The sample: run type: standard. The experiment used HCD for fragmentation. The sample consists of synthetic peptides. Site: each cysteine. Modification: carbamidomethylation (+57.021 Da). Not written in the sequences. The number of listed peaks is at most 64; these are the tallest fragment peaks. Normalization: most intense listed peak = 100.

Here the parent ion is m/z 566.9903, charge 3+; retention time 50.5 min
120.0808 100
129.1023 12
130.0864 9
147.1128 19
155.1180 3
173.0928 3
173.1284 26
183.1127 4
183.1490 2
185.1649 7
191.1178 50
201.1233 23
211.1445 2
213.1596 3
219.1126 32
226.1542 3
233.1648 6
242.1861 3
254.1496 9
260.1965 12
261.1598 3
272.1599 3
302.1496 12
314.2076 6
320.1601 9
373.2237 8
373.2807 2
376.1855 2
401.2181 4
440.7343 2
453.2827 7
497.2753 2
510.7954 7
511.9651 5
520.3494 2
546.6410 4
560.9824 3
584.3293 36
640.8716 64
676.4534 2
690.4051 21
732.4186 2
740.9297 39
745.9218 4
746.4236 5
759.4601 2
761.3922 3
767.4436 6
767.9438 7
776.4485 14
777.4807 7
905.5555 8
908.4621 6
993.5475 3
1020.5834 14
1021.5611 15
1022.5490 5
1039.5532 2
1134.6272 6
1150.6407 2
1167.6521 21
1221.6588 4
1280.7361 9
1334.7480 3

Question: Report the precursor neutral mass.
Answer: A neutral mass of 1697.949 Da follows from (m/z − 1.00728) × 3.

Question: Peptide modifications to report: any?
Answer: The answer is no.

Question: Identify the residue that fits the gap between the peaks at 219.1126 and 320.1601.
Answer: That is a gap of 101.0475, so it matches threonine (T) (residue mass 101.0477).

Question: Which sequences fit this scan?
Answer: FATVIFDQTRFLLK
Probability: 0.99

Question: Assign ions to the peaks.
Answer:
- 147.1128: y1
- 260.1965: y2
- 373.2807: y3
- 520.3494: y4
- 676.4534: y5
- 905.5555: y7
- 453.2827: y7++
- 1020.5834: y8
- 510.7954: y8++
- 1167.6521: y9
- 584.3293: y9++
- 1280.7361: y10
- 640.8716: y10++
- 690.4051: y11++
- 740.9297: y12++
- 776.4485: y13++
- 219.1126: b2
- 320.1601: b3
- 129.1023: y1-H2O
- 130.0864: y1-NH3
- 242.1861: y2-H2O
- 732.4186: y12-NH3++
- 767.4436: y13-H2O++
- 302.1496: b3-H2O
- 401.2181: b4-H2O
- 191.1178: a2
- 560.9824: precursor-H2O+++
- 173.0928: internal-AT
- 173.1284: internal-TV-CO
- 183.1127: internal-TV-H2O
- 185.1649: internal-VI-CO
- 201.1233: internal-TV
- 213.1596: internal-VI
- 233.1648: internal-IF-CO
- 254.1496: internal-ATV-H2O
- 261.1598: internal-IF
- 272.1599: internal-ATV
- 314.2076: internal-TVI
- 376.1855: internal-IFD
- 120.0808: immonium F
- 767.9438: y13-H2O++ M+1

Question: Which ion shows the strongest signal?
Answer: m/z 120.0808 represents immonium F, namely the immonium ion of phenylalanine.

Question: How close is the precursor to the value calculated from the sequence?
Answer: Error in ppm: -0.8 (calculated m/z 566.9908).

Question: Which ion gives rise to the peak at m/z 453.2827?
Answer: mz=453.2827; ion=y7++; description=the last 7 residues (QTRFLLK), charge 2+